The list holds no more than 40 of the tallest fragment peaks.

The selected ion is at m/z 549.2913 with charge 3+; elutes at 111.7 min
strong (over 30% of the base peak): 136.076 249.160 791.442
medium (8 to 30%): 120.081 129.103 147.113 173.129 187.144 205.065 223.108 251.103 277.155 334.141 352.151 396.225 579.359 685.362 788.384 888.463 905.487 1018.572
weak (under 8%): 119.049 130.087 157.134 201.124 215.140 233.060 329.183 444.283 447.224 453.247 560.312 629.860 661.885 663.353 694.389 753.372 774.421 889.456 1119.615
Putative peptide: YLSYTLNPDYIRK
Chance of being right: 99%
Mods: none; Monoisotopic mass: 1644.8512 Da; Mass error: +0.6 ppm; Explained intensity: 82%; Cleavages seen: 8 of 12; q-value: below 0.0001; Protein: Aminopeptidase N (Anpep, P97449); Residues: 843-855
Peak annotations: 147.113 y1, 579.359 y4, 694.389 y5, 791.442 y6, 396.225 y6²⁺, 905.487 y7, 453.247 y7²⁺, 1018.572 y8, 1119.615 y9, 560.312 y9²⁺, 685.362 y11²⁺, 277.155 b2, 129.103 y1-H2O, 130.087 y1-NH3, 774.421 y6-NH3, 888.463 y7-NH3, 249.160 a2, 173.129 int(LS-CO), 187.144 int(TL-CO), 201.124 int(LS), 215.140 int(TL), 223.108 int(SY-CO), 251.103 int(SY), 329.183 int(TLN), 334.141 int(SYT-H2O), 352.151 int(SYT), 136.076 Imm-Y

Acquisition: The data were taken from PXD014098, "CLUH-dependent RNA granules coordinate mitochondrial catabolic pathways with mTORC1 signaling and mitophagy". Source species: Mus musculus. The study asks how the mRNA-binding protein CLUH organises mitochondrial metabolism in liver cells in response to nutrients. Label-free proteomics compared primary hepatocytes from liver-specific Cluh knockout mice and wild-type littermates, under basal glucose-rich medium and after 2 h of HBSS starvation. Recorded for this sample: material: primary hepatocytes; genotype: liver-specific Cluh knockout. Proteins were proteolysed with trypsin. Mass spectrometer Q Exactive, fragmentation HCD.